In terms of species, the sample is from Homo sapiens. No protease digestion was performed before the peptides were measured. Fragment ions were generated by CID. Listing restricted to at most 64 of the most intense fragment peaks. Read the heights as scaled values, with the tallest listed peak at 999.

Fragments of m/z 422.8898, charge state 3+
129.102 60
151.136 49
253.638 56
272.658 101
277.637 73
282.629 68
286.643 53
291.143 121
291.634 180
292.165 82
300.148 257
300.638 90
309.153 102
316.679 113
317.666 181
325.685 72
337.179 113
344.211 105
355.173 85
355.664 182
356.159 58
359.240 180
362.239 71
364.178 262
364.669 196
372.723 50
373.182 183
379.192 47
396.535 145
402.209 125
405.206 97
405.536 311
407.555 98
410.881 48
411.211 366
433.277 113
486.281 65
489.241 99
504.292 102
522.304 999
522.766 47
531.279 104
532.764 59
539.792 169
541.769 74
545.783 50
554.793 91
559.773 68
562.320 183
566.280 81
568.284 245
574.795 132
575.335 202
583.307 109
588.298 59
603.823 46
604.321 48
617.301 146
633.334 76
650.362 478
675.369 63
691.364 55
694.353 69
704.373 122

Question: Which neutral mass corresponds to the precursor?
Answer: 1265.648 Da, where the mass equals 3 times (m/z − 1.00728).

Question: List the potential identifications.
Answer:
- TSRGSQQYRAL (99%)

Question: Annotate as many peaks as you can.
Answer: 300.148 (b6-H2O++) | 300.638 (b6-NH3++) | 309.153 (b6++) | 325.685 (y5++) | 359.240 (y3) | 364.178 (b7-H2O++) | 364.669 (b7-NH3++) | 373.182 (b7++) | 402.209 (b4) | 489.241 (b5) | 504.292 (y4-H2O) | 522.304 (y4) | 531.279 (y9-NH3++) | 532.764 (b9++) | 539.792 (y9++) | 559.773 (b10-NH3++) | 568.284 (b10++) | 574.795 (y10-NH3++) | 583.307 (y10++) | 617.301 (b6) | 633.334 (y5-NH3) | 650.362 (y5)